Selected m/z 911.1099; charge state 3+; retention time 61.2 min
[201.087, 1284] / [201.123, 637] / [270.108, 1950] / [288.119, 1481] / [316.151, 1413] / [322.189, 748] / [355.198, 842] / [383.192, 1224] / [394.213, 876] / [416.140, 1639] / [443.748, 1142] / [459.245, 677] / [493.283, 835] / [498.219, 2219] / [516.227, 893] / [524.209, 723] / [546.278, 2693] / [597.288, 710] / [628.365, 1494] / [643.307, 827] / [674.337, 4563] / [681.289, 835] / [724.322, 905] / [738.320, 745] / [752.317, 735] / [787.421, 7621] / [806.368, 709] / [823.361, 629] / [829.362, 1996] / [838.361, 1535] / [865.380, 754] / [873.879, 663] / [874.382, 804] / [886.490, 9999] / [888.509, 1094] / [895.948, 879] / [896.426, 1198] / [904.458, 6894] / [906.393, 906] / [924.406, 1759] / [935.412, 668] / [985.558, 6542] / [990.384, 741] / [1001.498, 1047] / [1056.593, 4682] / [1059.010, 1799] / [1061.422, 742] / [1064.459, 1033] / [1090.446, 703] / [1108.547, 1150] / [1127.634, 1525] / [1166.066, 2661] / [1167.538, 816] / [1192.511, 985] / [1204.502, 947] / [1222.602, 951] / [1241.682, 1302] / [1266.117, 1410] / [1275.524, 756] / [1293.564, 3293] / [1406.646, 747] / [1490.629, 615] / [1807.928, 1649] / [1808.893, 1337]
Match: EASLDVDGHPPNEENAAVVIQSHFR [99%]
Precursor error: +3.0 ppm
Share of listed intensity explained: 75%
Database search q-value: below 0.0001
Observed mass: 2730.308 Da
Fragment assignments: 322.189 [y2], 459.245 [y3], 546.278 [y4], 674.337 [y5], 787.421 [y6], 394.213 [y6²⁺], 886.490 [y7], 443.748 [y7²⁺], 985.558 [y8], 493.283 [y8²⁺], 1056.593 [y9], 1127.634 [y10], 1241.682 [y11], 904.458 [y16²⁺], 1001.498 [y18²⁺], 1059.010 [y19²⁺], 1108.547 [y20²⁺], 1166.066 [y21²⁺], 1222.602 [y22²⁺], 1266.117 [y23²⁺], 201.087 [b2], 288.119 [b3], 516.227 [b5], 924.406 [b9], 1490.629 [b14], 838.361 [b16²⁺], 873.879 [b17²⁺], 895.948 [y16-NH3²⁺], 270.108 [b3-H2O], 383.192 [b4-H2O], 498.219 [b5-H2O], 597.288 [b6-H2O], 906.393 [b9-H2O], 829.362 [b16-H2O²⁺], 201.123 [internal SL], 316.151 [internal SLD], 681.289 [internal PPNEEN], 874.382 [b17²⁺ 13C]
Likely interfering peptide: NADDITQEEYGEFYK [z=2] - 416.140 [b4], 643.307 [y5], 806.368 [y6], 935.412 [y7], 1064.459 [y8], 1192.511 [y9], 1293.564 [y10], 1406.646 [y11]

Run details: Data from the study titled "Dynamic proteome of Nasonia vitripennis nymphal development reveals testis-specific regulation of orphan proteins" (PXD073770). organism=Nasonia vitripennis. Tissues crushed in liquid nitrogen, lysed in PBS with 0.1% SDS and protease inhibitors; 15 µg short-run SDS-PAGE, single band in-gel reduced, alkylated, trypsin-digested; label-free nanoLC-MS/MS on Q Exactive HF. The digestion used trypsin. These spectra were measured on Q Exactive HF.